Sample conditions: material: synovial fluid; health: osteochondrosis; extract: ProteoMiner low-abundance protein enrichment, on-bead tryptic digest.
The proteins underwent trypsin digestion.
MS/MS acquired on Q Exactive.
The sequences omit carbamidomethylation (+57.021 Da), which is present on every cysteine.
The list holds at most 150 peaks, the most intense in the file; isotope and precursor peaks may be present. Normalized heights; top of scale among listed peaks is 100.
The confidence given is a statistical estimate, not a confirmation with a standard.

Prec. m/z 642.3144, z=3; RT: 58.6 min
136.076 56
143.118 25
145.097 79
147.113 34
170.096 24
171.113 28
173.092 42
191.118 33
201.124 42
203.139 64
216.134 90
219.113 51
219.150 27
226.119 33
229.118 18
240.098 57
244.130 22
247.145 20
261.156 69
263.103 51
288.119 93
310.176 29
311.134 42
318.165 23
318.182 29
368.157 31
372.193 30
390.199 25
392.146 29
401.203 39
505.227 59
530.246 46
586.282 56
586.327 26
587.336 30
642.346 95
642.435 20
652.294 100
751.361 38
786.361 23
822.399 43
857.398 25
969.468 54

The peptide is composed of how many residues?
Length: 17 residues.

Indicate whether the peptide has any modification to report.
No, there is none to report.

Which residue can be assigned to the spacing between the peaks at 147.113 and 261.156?
Observed difference: 114.043. Matching residue: asparagine (N). Residue mass: 114.043.

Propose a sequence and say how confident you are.
* TADIEQQAVFAVFDENK: 0.99

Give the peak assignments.
147.113 = y1 | 261.156 = y2 | 390.199 = y3 | 505.227 = y4 | 652.294 = y5 | 751.361 = y6 | 822.399 = y7 | 969.468 = y8 | 173.092 = b2 | 288.119 = b3 | 401.203 = b4 | 530.246 = b5 | 786.361 = b7 | 857.398 = b8 | 244.130 = y2-17 | 145.097 = a2 | 143.118 = internal AV-28 | 171.113 = internal AV | 191.118 = internal FA-28 | 201.124 = internal DI-28 | 219.113 = internal FA | 219.150 = internal VF-28 | 229.118 = internal DI | 247.145 = internal VF | 263.103 = internal FD | 318.182 = internal AVF | 392.146 = internal FDE

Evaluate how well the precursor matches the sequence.
Calculated m/z: 642.3144; error: 0.0 ppm.